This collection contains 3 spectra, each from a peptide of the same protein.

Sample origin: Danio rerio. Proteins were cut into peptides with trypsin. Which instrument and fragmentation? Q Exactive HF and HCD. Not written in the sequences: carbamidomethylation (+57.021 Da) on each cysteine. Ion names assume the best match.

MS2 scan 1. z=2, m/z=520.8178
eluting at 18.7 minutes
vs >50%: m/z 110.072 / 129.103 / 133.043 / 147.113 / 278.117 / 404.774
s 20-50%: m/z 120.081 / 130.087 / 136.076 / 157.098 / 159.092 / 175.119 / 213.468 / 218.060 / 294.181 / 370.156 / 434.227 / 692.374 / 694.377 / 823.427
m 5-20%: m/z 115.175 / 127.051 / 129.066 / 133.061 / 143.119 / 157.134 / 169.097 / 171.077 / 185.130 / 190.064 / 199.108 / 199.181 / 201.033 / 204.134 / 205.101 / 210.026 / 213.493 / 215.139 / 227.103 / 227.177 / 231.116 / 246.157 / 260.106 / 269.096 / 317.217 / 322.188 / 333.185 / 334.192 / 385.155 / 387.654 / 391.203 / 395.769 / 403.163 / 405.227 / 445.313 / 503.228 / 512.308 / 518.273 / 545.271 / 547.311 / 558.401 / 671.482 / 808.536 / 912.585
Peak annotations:
147.113 y_1 +K
204.134 y_2 +G
317.217 y_3 +I
445.313 y_4 +K
558.401 y_5 +L
671.482 y_6 +L
808.536 y_7 +H
404.774 y_7^2
370.156 b_3 +TMH
129.103 y_1-18
130.087 y_1-17
205.101 a_2
512.308 precursor-17^2
110.072 Imm-H
Sequence: TMHLLKIGK
Estimated confidence: 99%
Also possible: -

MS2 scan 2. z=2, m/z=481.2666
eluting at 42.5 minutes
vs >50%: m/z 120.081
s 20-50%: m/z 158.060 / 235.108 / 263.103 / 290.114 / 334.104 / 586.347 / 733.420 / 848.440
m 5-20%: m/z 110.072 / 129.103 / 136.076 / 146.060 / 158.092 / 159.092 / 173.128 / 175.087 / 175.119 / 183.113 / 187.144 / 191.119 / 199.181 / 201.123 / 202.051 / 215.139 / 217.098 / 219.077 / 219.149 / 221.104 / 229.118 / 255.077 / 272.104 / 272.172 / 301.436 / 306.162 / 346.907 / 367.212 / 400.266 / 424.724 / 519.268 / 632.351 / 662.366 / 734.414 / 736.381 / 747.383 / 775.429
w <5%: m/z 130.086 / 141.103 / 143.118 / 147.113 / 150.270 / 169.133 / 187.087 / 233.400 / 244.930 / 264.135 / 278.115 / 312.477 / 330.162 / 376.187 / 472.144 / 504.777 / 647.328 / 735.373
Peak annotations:
175.119 y_1 +R
272.172 y_2 +P
400.266 y_3 +K
586.347 y_4 +W
733.420 y_5 +F
367.212 y_5^2
848.440 y_6 +D
424.724 y_6^2
229.118 b_2 +LD
376.187 b_3 +F
158.092 y_1-17
201.123 a_2
120.081 Imm-F
159.092 Imm-W
Sequence: LDFWKPR
Estimated confidence: 99%
Also possible: -

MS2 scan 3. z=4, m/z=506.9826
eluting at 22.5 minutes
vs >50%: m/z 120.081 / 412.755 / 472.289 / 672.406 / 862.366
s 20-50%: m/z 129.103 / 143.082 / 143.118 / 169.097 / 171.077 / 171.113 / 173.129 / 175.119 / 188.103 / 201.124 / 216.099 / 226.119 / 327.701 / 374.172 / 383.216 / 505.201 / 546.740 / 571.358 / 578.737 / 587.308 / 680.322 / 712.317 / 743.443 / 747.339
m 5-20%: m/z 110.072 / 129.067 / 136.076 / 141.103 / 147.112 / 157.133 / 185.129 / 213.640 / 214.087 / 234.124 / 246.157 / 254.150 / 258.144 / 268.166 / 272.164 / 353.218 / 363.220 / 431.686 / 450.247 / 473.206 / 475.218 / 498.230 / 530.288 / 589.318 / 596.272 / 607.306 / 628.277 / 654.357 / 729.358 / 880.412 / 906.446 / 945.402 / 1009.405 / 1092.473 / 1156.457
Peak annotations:
175.119 y_1 +R
246.157 y_2 +A
383.216 y_3 +H
530.288 y_4 +F
587.308 y_5 +G
747.339 y_6 +C
374.172 y_6^2
862.366 y_7 +D
431.686 y_7^2
1009.405 y_8 +M[Oxidation]
505.201 y_8^2
1156.457 y_9 +F
578.737 y_9^2
628.277 y_10^2 +V
712.317 y_12^2 +PA
475.218 y_12^3
216.099 b_2 +NT
945.402 y_8-64
473.206 y_8-64^2
1092.473 y_9-64
546.740 y_9-64^2
596.272 y_10-64^2
680.322 y_12-64^2
188.103 a_2
268.166 int PAV
110.072 Imm-H
120.081 Imm-F
Sequence: NTGSNKPAVFM[Oxidation]DCGFHAR
Estimated confidence: 99%
Also possible: -

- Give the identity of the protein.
  Carboxypeptidase B (cpb1, F1QJN9).

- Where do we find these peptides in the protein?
  LDFWKPR (48-54), TMHLLKIGK (151-159), NTGSNKPAVFMDCGFHAR (160-177).

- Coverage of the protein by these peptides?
  34 of 416 residues covered (8%).